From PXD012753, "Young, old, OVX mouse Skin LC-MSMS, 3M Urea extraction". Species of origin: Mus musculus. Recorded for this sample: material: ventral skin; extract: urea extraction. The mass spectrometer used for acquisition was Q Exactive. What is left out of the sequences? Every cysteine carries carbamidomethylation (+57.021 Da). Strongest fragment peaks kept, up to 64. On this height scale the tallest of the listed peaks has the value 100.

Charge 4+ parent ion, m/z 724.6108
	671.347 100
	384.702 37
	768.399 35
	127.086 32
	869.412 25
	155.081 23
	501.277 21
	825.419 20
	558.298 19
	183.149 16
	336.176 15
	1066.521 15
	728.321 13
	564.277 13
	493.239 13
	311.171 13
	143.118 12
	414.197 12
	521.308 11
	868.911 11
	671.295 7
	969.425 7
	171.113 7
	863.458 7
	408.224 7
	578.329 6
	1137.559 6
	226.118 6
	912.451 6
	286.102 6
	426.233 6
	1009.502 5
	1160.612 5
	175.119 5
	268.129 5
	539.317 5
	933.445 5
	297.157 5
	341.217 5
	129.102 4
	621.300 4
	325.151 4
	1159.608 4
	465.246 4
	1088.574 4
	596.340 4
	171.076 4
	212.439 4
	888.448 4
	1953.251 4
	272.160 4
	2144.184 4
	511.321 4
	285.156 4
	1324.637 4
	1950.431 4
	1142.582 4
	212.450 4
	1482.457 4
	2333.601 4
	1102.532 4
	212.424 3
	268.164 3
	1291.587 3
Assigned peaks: no ion series assigned
Likeliest peptide: no peptide assigned
Observed mass: 2894.414 Da